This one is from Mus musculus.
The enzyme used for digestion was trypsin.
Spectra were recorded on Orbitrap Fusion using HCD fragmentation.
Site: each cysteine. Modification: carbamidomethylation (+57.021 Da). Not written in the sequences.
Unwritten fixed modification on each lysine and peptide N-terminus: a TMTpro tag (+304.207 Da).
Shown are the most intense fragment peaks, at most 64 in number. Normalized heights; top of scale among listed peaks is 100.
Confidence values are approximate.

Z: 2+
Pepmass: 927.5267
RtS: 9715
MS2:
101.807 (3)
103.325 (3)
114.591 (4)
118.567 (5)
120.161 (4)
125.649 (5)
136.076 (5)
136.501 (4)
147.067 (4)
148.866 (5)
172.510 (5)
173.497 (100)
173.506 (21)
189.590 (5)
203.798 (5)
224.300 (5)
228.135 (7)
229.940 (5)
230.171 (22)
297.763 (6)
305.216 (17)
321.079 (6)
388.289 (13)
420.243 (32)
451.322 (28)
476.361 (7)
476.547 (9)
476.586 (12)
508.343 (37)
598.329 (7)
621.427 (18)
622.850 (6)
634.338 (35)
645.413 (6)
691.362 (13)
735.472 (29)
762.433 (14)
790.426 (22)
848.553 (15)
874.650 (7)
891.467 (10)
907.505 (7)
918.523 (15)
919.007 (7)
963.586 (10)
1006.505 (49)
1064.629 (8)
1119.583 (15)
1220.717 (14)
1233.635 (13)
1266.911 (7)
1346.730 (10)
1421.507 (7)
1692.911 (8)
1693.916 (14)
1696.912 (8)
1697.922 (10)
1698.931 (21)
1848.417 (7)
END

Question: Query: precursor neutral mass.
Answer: Taking the proton mass 1.00728 off the m/z and then multiplying by 2 gives 1853.039 Da.

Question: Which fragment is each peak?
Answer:
m/z 228.135: internal IN
m/z 305.216: intact tag
m/z 420.243: b1
m/z 451.322: y1
m/z 508.343: y2
m/z 621.427: y3
m/z 634.338: b3
m/z 691.362: b4
m/z 735.472: y4
m/z 762.433: a5
m/z 790.426: b5
m/z 848.553: y5
m/z 891.467: b6
m/z 918.523: prec-H2O(2+)
m/z 919.007: prec-NH3(2+)
m/z 963.586: y6
m/z 1006.505: b7
m/z 1064.629: y7
m/z 1119.583: b8
m/z 1220.717: y9
m/z 1233.635: b9
m/z 1346.730: b10

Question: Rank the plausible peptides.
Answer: DVDGVTDINLGK
Estimated probability: 99%
Runners-up: none